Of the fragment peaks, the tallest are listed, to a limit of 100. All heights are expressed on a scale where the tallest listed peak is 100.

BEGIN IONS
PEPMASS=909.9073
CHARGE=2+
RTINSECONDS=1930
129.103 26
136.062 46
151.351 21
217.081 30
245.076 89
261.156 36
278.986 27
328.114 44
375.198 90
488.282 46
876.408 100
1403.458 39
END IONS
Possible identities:
1) DETQNQNLSDADINNK [high]
Modified residues: none; Molecular formula: C71H115N23O33; Precursor mass error: -1.5 ppm; Share of listed intensity explained: 78%; From protein: Flagellar M-ring protein (fliF, P23447); Position in protein: 409-424; Species: Bacillus subtilis; Order taken from the database: D1-E2, T3-L8, S9-D12, N15-K16
Annotated peaks:
y1-H2O 129.103
a2 217.081
b2 245.076
y2 261.156
b3-H2O 328.114
y3 375.198
y4 488.282
y8 876.408

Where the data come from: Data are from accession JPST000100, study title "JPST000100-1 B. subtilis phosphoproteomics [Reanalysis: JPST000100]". The sample was obtained from Bacillus subtilis. The sample: extract: phosphopeptide enrichment. Proteolytic enzyme: trypsin. The instrument was TripleTOF 5600.